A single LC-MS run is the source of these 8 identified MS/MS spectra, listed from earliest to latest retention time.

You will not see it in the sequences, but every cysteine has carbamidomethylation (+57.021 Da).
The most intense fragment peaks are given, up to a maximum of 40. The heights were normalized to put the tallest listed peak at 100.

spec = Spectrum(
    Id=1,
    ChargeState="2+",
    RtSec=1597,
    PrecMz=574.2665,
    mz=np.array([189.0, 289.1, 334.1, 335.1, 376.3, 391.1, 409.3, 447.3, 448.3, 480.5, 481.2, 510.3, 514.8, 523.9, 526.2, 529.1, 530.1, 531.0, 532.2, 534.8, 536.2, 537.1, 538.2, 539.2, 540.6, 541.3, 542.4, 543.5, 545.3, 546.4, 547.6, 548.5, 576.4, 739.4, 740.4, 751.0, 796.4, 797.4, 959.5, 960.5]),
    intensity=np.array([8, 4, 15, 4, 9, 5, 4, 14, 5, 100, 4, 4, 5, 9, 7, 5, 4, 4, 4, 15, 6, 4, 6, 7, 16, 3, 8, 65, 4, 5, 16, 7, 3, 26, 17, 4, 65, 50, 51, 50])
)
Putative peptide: TSYGYEASAAK (near certain, 99%)
Formula: C50H74N12O19 | Share of listed intensity explained: 49% | Backbone bonds with an ion: 8 of 10 | Measured neutral mass: 1146.518 Da
Fragment matches: 189.0 b2, 289.1 y3, 334.1 b3-H2O, 376.3 y4, 391.1 b4-H2O, 409.3 b4, 447.3 y5, 448.3 y5+i, 480.5 y9(2+), 523.9 y10(2+), 576.4 y6, 739.4 y7, 796.4 y8, 959.5 y9

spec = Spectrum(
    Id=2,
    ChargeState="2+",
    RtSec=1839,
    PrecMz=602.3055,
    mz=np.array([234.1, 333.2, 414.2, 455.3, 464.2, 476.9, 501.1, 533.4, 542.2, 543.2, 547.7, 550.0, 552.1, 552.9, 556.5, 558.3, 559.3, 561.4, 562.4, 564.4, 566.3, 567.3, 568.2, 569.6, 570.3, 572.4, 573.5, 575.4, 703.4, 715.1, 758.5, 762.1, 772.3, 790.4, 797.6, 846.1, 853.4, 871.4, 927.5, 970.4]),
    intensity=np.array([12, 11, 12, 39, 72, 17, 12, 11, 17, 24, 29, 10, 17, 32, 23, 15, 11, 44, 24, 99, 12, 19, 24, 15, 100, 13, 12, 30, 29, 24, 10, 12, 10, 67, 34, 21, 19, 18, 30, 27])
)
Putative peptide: M[+15.9949]EHSIGSIVSK (near certain, 99%)
Formula: C50H86N14O18S | Share of listed intensity explained: 30% | Backbone bonds with an ion: 6 of 10 | Measured neutral mass: 1202.596 Da
Fragment matches: 234.1 y2, 333.2 y3, 414.2 b3, 464.2 y9(2+), 501.1 b4, 533.4 y5, 703.4 y7, 790.4 y8, 853.4 b8-H2O, 871.4 b8, 927.5 y9, 970.4 b9

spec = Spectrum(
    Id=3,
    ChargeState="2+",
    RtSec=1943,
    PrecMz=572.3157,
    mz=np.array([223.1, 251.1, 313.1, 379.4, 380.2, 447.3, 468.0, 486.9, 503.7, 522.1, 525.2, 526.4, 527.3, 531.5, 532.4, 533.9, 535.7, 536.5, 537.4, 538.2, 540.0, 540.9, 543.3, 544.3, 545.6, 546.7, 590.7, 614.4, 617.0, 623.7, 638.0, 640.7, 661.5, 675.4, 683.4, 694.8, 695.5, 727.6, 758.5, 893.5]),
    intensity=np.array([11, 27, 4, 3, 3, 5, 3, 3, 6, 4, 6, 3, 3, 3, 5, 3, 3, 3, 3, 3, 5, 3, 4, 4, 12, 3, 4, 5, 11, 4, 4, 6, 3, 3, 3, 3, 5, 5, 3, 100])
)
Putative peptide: HLPLEGQPPR (very likely, 90%)
Formula: C51H82N16O14 | Share of listed intensity explained: 49% | Backbone bonds with an ion: 2 of 9 | Protein match: Polycystin-2 (Pkd2, O35245) | Residues: 175-184 | Measured neutral mass: 1142.617 Da
Fragment matches: 223.1 a2, 251.1 b2, 683.4 y6, 758.5 b7-NH3, 893.5 y8

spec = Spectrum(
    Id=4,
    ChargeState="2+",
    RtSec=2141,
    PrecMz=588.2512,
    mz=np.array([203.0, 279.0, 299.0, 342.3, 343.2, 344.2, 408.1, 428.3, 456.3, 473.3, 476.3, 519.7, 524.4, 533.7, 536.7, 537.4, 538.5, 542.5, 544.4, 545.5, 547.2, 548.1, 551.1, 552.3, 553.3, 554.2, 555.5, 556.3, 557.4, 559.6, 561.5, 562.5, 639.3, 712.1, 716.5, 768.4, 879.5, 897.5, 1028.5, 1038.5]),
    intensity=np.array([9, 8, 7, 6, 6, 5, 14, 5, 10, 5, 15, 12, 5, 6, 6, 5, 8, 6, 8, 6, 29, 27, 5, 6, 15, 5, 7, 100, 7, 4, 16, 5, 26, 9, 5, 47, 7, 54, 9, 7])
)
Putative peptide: M[+15.9949]MEEYSLEK (very likely, 90%); else MM[+15.9949]EEYSLEK (long shot, 10%)
Positional isomers that this scan does not fully resolve.
Formula: C49H78N10O19S2 | Share of listed intensity explained: 33% | Backbone bonds with an ion: 5 of 8 | Measured neutral mass: 1174.488 Da
Fragment matches (top candidate): 279.0 b2, 408.1 b3, 476.3 y4, 639.3 y5, 768.4 y6, 879.5 y7-H2O, 897.5 y7, 1028.5 y8

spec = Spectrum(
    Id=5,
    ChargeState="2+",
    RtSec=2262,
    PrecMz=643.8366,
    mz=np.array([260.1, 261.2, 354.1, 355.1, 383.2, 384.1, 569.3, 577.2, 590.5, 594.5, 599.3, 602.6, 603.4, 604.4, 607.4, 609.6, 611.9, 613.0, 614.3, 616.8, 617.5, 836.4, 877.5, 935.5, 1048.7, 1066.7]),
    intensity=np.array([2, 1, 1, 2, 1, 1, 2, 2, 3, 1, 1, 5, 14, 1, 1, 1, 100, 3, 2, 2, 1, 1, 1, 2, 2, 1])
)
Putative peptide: RIQM[+15.9949]YGAYLR (very likely, 90%)
Formula: C57H91N17O15S | Share of listed intensity explained: 0% | Backbone bonds with an ion: 0 of 9 | Protein match: Seipin (Bscl2, Q9Z2E9) | Residues: 206-215 | Measured neutral mass: 1285.659 Da
Fragment matches: no ion series assigned

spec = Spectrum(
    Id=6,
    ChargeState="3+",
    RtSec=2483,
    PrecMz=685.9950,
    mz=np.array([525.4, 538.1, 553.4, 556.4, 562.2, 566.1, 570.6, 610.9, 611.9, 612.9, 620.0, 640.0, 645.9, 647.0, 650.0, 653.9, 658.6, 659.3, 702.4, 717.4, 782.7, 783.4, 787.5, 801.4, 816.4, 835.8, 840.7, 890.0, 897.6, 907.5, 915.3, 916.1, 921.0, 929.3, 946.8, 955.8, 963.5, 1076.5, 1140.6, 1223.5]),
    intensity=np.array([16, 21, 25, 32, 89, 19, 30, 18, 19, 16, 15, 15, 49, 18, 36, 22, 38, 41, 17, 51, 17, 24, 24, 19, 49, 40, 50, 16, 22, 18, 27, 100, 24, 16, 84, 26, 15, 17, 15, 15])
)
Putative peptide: QPCPHVVDCFVSRPTEK (near certain, 99%)
Formula: C88H138N26O27S2 | Share of listed intensity explained: 45% | Backbone bonds with an ion: 8 of 16 | Measured neutral mass: 2054.963 Da
Fragment matches: 553.4 y9-H2O(2+), 562.2 y9(2+), 611.9 b10-H2O(2+), 620.0 y10(2+) or b5, 702.4 b6-NH3, 717.4 y6, 787.5 y13(2+), 801.4 b7-NH3, 816.4 y7, 835.8 y14(2+), 840.7 b14(2+), 916.1 y15(2+), 955.8 b16(2+) or y16-H2O(2+), 963.5 y8

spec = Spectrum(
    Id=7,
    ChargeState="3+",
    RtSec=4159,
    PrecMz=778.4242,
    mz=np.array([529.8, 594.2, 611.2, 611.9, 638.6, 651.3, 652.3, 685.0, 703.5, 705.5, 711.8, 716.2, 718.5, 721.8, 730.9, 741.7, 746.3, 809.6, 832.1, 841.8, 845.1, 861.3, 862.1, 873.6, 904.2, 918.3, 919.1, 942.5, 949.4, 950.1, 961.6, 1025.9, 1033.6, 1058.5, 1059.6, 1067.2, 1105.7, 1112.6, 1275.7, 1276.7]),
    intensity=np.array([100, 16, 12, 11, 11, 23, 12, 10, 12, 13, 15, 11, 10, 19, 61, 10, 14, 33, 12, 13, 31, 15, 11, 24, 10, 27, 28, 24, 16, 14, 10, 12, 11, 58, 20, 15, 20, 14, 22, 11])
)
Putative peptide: GLPPAPLQVPAAYPGM[+15.9949]LSLEAPK (very likely, 90%)
Formula: C108H173N25O30S | Share of listed intensity explained: 45% | Backbone bonds with an ion: 7 of 22 | Measured neutral mass: 2332.251 Da
Fragment matches: 529.8 y10(2+), 611.2 y11(2+), 730.9 y14(2+), 873.6 b9, 904.2 y8, 949.4 y18(2+), 961.6 y9, 1033.6 y20(2+), 1058.5 y10, 1059.6 y10+i, 1112.6 b12, 1275.7 b13, 1276.7 b13+i

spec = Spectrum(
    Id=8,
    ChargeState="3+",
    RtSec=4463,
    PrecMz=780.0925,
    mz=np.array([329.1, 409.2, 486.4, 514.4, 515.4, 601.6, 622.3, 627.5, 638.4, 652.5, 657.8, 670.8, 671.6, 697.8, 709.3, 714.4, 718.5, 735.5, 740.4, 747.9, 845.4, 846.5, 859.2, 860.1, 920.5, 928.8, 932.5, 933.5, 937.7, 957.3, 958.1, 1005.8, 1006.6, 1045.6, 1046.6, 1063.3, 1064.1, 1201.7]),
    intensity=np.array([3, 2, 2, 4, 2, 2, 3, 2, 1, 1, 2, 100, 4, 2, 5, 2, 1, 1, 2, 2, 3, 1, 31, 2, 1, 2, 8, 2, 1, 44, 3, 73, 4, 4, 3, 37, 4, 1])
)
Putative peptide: VNDPPVPALLWAQEVGHVLAGR (very likely, 90%)
Formula: C107H168N30O29 | Share of listed intensity explained: 79% | Backbone bonds with an ion: 4 of 21 | Measured neutral mass: 2337.256 Da
Fragment matches: 329.1 b3, 622.3 b6, 670.8 y19(3+), 859.2 y16(2+), 957.3 y18(2+), 1005.8 y19(2+), 1063.3 y20(2+)

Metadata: The study covers Mus musculus and Rattus norvegicus. Multi-epitope affinity purifications with many antibodies against synaptic proteins, using solubilized mouse brain membranes, were analysed by label-free MS to map trans-synaptic protein networks; IgG and target-knockout APs serve as negative controls. Knockdown of the tetraspanin T178B in cultured neurons tested its role in the Neurexin-T178-PTPR core module. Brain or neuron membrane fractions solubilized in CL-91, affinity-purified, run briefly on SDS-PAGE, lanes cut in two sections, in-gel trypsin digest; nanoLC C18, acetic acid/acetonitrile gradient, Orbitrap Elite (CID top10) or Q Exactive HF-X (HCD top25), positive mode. The sample: material: brain membrane fraction; treatment: affinity purification with anti-NXPH3; method: Orbitrap Elite, CID top10. Peptides were generated by digestion with trypsin. Frag. method: CID. MS2 resolution: low (0.5 m/z tolerance).